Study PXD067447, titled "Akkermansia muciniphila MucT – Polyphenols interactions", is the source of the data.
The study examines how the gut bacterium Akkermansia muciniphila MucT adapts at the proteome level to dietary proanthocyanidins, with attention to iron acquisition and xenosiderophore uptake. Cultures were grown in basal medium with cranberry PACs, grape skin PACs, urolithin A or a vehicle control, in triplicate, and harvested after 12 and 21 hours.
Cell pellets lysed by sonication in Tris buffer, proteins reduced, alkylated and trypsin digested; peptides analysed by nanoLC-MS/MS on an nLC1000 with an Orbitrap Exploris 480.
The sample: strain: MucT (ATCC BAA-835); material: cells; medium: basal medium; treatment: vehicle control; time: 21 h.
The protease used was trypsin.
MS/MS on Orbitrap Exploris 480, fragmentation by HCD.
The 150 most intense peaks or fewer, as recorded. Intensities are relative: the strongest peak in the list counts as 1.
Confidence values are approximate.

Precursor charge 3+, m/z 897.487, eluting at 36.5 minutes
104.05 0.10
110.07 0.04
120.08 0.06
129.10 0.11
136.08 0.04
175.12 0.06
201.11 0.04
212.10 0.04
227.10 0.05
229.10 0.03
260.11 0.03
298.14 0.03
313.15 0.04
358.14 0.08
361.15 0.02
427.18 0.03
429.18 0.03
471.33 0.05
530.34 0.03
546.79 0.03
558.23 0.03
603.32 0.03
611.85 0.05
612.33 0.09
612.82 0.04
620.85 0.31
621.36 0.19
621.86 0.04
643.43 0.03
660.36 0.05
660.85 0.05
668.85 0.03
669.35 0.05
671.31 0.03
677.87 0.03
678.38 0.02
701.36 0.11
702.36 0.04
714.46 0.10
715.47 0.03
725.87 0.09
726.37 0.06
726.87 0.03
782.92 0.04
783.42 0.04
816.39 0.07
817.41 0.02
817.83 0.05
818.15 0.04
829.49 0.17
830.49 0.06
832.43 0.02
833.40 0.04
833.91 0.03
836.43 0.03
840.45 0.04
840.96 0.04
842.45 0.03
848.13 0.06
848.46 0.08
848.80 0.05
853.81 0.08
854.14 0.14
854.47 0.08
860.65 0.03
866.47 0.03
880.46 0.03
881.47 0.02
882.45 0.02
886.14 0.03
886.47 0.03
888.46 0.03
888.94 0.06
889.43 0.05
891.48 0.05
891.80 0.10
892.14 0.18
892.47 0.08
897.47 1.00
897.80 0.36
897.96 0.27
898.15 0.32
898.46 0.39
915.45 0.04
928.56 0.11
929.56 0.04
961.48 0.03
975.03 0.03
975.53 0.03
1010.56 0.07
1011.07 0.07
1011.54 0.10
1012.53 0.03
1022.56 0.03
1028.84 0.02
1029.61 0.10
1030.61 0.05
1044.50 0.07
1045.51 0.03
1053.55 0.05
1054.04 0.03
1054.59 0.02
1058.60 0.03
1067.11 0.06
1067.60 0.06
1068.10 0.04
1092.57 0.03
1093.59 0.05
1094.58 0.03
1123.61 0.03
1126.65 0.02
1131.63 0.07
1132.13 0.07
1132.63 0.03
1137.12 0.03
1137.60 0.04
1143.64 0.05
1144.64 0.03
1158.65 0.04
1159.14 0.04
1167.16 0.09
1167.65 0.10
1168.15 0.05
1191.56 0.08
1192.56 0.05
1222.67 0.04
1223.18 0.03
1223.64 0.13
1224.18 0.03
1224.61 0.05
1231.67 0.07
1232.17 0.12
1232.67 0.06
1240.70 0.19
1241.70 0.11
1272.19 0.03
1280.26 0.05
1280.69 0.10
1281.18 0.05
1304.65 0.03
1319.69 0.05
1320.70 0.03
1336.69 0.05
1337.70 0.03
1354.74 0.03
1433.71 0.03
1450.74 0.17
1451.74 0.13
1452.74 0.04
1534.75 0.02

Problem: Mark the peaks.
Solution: {"620.85": "y11^2+", "621.36": "y11^2+ isotope", "1240.70": "y11", "892.14": "precursor-NH3^3+ isotope", "1450.74": "b13", "829.49": "y7", "854.14": "y23^3+ isotope", "1451.74": "b13 isotope", "1232.17": "y22^2+ isotope", "1241.70": "y11 isotope", "928.56": "y8", "104.05": "immonium M", "1029.61": "y9", "714.46": "y6", "891.80": "precursor-NH3^3+", "1011.54": "b9", "725.87": "b13^2+", "1167.16": "y21^2+", "892.47": "precursor-NH3^3+ 2nd isotope", "853.81": "y23^3+", "358.14": "b3", "854.47": "y23^3+ 2nd isotope", "1231.67": "y22^2+", "1132.13": "y20^2+ isotope", "1010.56": "y18^2+", "1131.63": "y20^2+", "1011.07": "y18^2+ isotope", "1067.60": "y19^2+ isotope", "1067.11": "y19^2+", "175.12": "y1", "830.49": "y7 isotope", "1232.67": "y22^2+ 2nd isotope", "669.35": "y12-NH3^2+", "611.85": "y11-H2O^2+", "1336.69": "b12", "227.10": "int PE", "1319.69": "b12-NH3", "891.48": "precursor-H2O^3+", "1030.61": "y9 isotope", "1143.64": "y10", "840.45": "y15^2+", "212.10": "int NP", "621.86": "y11^2+ 2nd isotope", "840.96": "y15^2+ isotope", "783.42": "y14-H2O^2+ isotope", "782.92": "y14-H2O^2+", "1222.67": "y11-H2O", "1452.74": "b13 2nd isotope", "1068.10": "y19^2+ 2nd isotope", "1158.65": "y21-NH3^2+", "313.15": "int PNT", "929.56": "y8 isotope", "201.11": "a2", "1320.70": "b12-NH3 isotope", "1354.74": "y12", "668.85": "b12^2+", "1132.63": "y20^2+ 2nd isotope", "677.87": "y12^2+", "975.03": "y17^2+", "558.23": "b5", "1337.70": "b12 isotope", "1058.60": "y19-NH3^2+", "229.10": "b2", "429.18": "b4", "427.18": "int PEAE", "298.14": "int PEA", "530.34": "y4", "643.43": "y5", "715.47": "y6 isotope", "1144.64": "y10 isotope", "975.53": "y17^2+ isotope", "671.31": "b6", "1433.71": "b13-NH3", "678.38": "y12^2+ isotope"}

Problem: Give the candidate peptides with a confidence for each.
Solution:
1. MPEAELARLPDLNPNTVDALNKLR - 0.99